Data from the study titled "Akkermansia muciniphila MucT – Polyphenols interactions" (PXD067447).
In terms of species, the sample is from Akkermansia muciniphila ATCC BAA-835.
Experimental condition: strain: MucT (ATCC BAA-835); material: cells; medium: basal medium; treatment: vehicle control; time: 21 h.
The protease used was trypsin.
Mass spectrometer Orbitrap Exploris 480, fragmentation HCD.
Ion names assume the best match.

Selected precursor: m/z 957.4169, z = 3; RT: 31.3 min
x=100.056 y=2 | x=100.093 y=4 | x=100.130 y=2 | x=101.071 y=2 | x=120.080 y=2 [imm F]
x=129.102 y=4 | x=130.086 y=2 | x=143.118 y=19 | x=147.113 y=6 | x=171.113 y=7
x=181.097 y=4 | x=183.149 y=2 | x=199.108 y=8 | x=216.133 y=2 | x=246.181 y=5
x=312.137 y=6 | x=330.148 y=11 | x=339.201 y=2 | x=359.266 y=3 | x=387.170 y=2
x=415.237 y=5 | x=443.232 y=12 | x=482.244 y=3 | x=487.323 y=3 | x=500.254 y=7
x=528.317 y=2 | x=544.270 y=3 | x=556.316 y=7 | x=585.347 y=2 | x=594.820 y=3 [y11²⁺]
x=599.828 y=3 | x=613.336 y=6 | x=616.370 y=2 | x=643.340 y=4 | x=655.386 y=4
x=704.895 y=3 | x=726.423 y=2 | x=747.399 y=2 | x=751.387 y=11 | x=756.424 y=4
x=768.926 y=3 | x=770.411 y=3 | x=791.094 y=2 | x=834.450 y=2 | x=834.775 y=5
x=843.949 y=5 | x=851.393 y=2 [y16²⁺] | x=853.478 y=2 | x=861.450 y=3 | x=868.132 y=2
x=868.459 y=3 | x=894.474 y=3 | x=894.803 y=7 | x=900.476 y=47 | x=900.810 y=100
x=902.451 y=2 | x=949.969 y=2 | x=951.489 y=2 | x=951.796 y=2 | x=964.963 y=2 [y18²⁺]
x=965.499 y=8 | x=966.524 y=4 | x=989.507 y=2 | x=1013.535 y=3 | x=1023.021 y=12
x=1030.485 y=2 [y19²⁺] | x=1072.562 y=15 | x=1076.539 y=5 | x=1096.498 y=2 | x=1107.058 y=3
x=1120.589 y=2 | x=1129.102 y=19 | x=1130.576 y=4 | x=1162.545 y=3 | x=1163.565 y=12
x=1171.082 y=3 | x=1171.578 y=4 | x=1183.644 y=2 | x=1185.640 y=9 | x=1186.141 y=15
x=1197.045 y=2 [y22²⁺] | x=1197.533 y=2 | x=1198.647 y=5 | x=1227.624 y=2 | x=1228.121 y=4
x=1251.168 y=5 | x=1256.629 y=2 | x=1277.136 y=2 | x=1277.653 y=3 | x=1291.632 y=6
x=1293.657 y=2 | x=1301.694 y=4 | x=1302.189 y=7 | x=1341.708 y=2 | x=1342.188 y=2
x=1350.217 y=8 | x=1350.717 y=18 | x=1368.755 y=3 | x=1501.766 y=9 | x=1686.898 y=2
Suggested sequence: GDFGTDSMMNICHASDSRESAAVELAR (60%) or something else (40%)
Measured neutral mass: 2869.229 Da
Likely co-fragmented peptide: GIPTMILVDKDGKPIQSSQNMEQLVK [z=3] - 147.113 y1; 171.113 b2; 246.181 y2; 359.266 y3; 487.323 y4; 500.254 b5; 613.336 b6; 616.370 y5; 726.423 b7; 861.450 y7; 989.507 y8; 1076.539 y9; 1163.565 y10; 1183.644 b11; 1291.632 y11; 1368.755 b13; 1501.766 y13